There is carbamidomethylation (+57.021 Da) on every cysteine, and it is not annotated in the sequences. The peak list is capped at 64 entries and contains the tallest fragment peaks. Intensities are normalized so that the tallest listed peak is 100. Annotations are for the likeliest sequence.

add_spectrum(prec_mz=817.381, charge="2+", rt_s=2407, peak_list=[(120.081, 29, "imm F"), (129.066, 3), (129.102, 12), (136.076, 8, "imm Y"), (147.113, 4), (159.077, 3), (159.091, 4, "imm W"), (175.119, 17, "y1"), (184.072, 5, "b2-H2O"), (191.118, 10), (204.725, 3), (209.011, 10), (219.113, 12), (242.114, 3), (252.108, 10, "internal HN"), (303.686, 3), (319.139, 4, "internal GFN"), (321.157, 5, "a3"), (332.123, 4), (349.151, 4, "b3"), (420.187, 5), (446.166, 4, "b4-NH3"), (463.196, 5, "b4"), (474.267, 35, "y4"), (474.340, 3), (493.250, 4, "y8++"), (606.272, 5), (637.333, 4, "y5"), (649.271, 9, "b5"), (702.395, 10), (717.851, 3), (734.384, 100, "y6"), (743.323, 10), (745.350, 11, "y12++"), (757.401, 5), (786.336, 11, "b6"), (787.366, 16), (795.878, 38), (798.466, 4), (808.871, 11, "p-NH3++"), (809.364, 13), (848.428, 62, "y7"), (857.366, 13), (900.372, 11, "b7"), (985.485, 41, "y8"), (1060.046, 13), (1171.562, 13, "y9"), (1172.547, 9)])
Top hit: (+43.01)-TGFNWHNPYPTTR
Conf.: 0.85
Modified residues: carbamylation on the N-terminus; Monoisotopic mass: 1632.7433 Da; Bond coverage: 9 of 12; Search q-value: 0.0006; Observed mass: 1632.747 Da

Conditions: The specimen is from Burkholderia sp. H5.7(2011). The proteins had been digested by trypsin. Measured on Q Exactive.